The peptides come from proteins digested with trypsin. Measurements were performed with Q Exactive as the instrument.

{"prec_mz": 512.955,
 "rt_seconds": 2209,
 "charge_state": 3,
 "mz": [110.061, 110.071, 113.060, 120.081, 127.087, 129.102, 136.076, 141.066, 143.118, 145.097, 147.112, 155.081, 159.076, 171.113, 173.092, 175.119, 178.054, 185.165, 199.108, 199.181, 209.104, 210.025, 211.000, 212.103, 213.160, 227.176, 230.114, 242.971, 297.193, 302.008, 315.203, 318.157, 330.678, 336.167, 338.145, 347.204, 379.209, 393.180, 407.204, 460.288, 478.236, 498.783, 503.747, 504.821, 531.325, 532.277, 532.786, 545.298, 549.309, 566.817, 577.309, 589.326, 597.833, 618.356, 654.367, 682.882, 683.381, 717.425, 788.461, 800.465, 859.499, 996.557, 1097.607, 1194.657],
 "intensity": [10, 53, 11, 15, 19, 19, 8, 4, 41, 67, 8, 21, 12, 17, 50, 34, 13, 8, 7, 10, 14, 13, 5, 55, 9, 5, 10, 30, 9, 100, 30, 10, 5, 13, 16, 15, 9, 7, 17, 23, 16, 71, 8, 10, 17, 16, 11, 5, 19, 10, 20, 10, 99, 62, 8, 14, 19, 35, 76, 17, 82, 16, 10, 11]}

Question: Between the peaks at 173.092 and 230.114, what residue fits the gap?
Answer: Taking the difference yields 57.022, in agreement with glycine (G), residue mass 57.021.

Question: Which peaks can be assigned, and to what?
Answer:
110.071,H immonium
141.066,int TG-18
143.118,int GI-28
145.097,a2
155.081,b2-18
159.076,int TG
171.113,int GI
173.092,b2
175.119,y1
199.108,int PT
209.104,int HA
212.103,b3-18
230.114,b3
318.157,int PTH-18
330.678,b7-18(2+)
336.167,int PTH
347.204,y3
379.209,int HAAV
407.204,int PTHA
460.288,y4
498.783,y10(2+)
531.325,y5
549.309,y11(2+)
577.309,int PTHAAV
597.833,y12(2+)
618.356,y6
682.882,y14(2+)
683.381,y14(2+) 13C
717.425,y7
788.461,y8
859.499,y9
996.557,y10
1097.607,y11
1194.657,y12

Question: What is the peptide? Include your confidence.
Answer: ATGIPTHAAVSALTAR (0.99)

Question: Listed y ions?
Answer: y1, y3, y4, y5, y6, y7, y8, y9, y10, y11, y12 and y14.

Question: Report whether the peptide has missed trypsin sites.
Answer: None were missed.